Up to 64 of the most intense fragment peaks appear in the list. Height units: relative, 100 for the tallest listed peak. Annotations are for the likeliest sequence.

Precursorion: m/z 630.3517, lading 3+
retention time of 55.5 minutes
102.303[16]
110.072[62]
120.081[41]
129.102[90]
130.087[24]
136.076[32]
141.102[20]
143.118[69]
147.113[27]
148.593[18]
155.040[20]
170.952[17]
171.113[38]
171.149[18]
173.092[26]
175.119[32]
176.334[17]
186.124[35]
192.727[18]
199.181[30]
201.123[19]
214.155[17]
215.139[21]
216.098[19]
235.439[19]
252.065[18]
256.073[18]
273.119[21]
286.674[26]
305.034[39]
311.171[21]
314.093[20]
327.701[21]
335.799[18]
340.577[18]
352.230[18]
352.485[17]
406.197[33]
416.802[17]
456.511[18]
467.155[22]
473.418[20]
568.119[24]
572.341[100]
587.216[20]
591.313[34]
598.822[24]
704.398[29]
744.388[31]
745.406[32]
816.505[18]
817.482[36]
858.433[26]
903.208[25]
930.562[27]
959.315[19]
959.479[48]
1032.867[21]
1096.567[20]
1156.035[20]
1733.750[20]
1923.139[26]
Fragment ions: y1 +K at 147.11; y5 at 572.34; y5 2+ at 286.67; y7 +GD at 744.39; y8 +N at 858.43; y9 +T at 959.48; b2 +GK at 186.12; b5 +YEL at 591.31; b6 +L at 704.40; b7 +L at 817.48; b8 +L at 930.56; y1-H2O at 129.10; y1-NH3 at 130.09; internal TNG at 273.12; internal YEL at 406.20; imm. Y at 136.08
Ranked matches: {"GKYELLLLTNGDPSLQK": "secure"}
Chemical formula: C85H141N21O27
Calculated monoisotopic mass: 1888.0306 Da
Mass error: +1.4 ppm
Matched intensity: 36%
Source protein: Phosphoserine phosphatase (serB, P94512)
Neutral mass: 1888.033 Da
Residues the ladder does not order: G1-K2, Y3-L5, G11-D12, P13-Q16

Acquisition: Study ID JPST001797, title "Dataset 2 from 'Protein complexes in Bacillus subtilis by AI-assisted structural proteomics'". This sample is of Bacillus subtilis subsp. subtilis str. 168 origin. Experimental condition: strain: 168; material: cell debris (insoluble fraction); treatment: in-cell crosslinking with DSSO; fraction: SCX 7, SEC 7. enzyme=trypsin. Acquisition was done on Q Exactive HF.